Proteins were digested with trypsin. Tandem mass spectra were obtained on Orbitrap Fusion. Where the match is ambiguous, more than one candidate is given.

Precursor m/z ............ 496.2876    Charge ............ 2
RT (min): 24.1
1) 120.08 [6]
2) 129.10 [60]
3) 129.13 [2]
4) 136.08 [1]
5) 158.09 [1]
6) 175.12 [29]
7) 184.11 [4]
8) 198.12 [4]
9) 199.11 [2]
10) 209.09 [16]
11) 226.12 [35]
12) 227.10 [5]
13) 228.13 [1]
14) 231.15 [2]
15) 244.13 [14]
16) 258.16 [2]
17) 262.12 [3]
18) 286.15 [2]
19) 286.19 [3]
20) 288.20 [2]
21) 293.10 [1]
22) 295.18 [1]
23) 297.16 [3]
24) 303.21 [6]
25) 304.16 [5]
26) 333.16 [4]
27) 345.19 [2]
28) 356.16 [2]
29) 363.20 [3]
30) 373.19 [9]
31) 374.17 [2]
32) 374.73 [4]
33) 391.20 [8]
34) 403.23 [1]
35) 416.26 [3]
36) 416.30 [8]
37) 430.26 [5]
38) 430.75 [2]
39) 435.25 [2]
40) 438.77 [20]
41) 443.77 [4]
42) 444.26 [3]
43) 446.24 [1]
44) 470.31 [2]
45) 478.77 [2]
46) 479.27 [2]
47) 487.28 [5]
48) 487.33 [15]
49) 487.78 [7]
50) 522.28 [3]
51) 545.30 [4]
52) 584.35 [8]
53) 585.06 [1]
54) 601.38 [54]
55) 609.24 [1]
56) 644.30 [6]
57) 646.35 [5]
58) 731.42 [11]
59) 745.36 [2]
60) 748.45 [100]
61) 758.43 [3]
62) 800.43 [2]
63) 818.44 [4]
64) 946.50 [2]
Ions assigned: y1 +R = 175.12 | y2 +K = 303.21 | y3 +L = 416.30 | y4 +A = 487.33 | y5 +N = 601.38 | y6 +F = 748.45 | y6++ = 374.73 | y7++ +K = 438.77 | b2 +DK = 244.13 | b3 +F = 391.20 | y1-NH3 = 158.09 | y2-NH3 = 286.19 | y4-NH3 = 470.31 | y5-NH3 = 584.35 | y6-NH3 = 731.42 | y7-NH3++ = 430.26 | b2-H2O = 226.12 | b2-NH3 = 227.10 | b3-H2O = 373.19 | b3-NH3 = 374.17 | b7-NH3 = 800.43 | a3 = 363.20 | precursor-H2O++ = 487.28 | precursor-NH3++ = 487.78 | internal FN = 262.12 | internal FNA = 333.16 | internal FNAL = 446.24 | imm F = 120.08
Potential peptides:
1. DKFNALKR | 0.99
Chemical formula: C44H74N14O12
Precursor mass error: -0.4 ppm
Matched intensity: 70%
Backbone bonds with an ion: 7 of 7
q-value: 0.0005
Observed mass: 990.561 Da
Residues the ladder does not order: none